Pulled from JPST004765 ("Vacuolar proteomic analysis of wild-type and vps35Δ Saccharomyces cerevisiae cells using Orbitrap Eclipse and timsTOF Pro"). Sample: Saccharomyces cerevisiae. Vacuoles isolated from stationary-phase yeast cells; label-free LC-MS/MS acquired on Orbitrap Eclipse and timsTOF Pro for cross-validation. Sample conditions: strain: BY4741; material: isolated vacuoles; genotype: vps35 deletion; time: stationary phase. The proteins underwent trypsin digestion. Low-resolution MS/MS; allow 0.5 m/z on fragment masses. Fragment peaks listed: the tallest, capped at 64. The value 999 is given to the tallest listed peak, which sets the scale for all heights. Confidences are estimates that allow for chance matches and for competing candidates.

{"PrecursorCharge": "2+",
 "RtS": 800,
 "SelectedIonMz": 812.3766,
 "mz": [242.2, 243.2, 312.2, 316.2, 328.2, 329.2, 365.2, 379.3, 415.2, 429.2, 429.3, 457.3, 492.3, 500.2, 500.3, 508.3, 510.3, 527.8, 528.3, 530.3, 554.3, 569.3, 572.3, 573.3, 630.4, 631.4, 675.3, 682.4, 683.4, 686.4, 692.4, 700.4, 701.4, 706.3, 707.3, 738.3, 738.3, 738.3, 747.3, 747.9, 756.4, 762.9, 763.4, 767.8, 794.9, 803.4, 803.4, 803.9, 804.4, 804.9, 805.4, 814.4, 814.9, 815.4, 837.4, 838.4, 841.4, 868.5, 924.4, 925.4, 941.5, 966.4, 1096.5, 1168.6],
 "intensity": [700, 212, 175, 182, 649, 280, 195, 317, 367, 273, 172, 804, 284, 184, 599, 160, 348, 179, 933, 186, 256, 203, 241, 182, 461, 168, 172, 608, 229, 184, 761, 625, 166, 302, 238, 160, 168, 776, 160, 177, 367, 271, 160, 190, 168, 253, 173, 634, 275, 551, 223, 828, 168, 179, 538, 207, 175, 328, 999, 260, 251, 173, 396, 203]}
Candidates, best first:
* VLDEATASVDMETDK (99%)
Modified residues: none | Molecular formula: C66H110N16O29S | Monoisotopic mass: 1622.7345 Da | Precursor error: +2.5 ppm | Source protein: Bile pigment transporter 1 (BPT1, P14772) | Protein positions: 1478-1492 | Termini: one end was not made by the enzyme | Residues the ladder does not order: T6-A7, D10-M11, E12-K15
Fragment assignments: [(492.3, "y4"), (738.3, "y6"), (837.4, "y7"), (924.4, "y8"), (1096.5, "y10"), (706.3, "y13(2+)"), (762.9, "y14(2+)"), (328.2, "b3"), (457.3, "b4"), (528.3, "b5"), (700.4, "b7"), (510.3, "b5-H2O"), (682.4, "b7-H2O"), (868.5, "b9-H2O"), (429.2, "a4"), (500.3, "a5"), (803.4, "parent-H2O(2+)"), (683.4, "b7-H2O iso1"), (701.4, "b7 iso1"), (838.4, "y7 iso1"), (925.4, "y8 iso1")]